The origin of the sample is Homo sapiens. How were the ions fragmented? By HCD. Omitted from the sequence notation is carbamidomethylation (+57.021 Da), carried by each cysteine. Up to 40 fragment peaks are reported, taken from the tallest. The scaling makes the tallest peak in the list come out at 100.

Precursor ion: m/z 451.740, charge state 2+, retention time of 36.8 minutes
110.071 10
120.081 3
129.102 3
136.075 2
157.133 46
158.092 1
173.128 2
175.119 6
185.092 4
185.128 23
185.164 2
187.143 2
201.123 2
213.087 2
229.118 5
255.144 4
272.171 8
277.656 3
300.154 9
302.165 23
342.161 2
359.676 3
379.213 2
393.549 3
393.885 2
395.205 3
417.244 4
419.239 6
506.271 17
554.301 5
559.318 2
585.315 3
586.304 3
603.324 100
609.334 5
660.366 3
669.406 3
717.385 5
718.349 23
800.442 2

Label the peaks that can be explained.
175.119	y1 +R
272.171	y2 +P
419.239	y3 +F
506.271	y4 +S
603.324	y5 +P
302.165	y5^2
718.349	y6 +D
359.676	y6^2
185.128	b2 +AL
300.154	b3 +D
158.092	y1-NH3
255.144	y2-NH3
585.315	y5-H2O
157.133	a2
185.092	int(PS)
201.123	int(LD-CO)
213.087	int(DP)
229.118	int(LD)
120.081	immonium F

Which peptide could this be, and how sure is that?
ALDPSFPR (prob. 99%)